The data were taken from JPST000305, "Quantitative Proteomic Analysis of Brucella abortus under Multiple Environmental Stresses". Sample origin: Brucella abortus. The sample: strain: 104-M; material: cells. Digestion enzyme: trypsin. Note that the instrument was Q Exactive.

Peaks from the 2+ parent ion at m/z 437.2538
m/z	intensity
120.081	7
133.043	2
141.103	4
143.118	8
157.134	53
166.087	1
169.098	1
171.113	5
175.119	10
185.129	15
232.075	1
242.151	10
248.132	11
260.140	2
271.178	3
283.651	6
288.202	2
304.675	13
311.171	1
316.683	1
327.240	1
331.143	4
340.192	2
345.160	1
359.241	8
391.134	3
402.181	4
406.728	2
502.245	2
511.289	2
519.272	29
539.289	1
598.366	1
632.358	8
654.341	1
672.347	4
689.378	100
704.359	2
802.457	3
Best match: ALGLC(cam)AIR (almost certain)
Explained intensity: 83%; Bonds covered: 7 of 7; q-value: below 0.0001; Measured neutral mass: 872.493 Da; Residues whose order the peaks leave open: none
Ion assignments:
y1	175.119
y2	288.202
y3	359.241
y4	519.272
y4^2+	260.140
y5	632.358
y5^2+	316.683
y6	689.378
y7	802.457
b2	185.129
b3	242.151
y2-17	271.178
y4-17	502.245
y6-17	672.347
a2	157.134
int. LG-28	143.118
int. LG	171.113
int. C(cam)A	232.075
int. GLC(cam)	331.143
int. LC(cam)A	345.160
int. GLC(cam)A	402.181
Imm-C(cam)	133.043